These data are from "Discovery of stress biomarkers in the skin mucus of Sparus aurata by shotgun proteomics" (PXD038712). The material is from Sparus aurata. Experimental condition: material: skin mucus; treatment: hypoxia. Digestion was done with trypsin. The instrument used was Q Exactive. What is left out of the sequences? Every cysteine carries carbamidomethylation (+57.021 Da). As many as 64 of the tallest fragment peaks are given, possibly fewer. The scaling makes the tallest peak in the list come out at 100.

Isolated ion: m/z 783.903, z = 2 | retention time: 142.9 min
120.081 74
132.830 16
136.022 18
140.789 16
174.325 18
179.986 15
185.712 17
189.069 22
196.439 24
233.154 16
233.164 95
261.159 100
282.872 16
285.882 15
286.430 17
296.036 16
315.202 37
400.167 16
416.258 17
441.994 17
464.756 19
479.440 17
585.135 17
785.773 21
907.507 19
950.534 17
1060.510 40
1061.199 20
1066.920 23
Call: FLVFPEDAWFPAK - 90%
PTMs: none | Elemental formula: C80H107N15O18 | Cleavages seen: 3 of 12 | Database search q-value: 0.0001 | Residues whose order the peaks leave open: F1-L2, V3-F4, P5-F10, P11-K13
What each peak is: 120.081 is imm(F), 233.164 is a2, 261.159 is b2, 315.202 is y3, 1060.510 is y9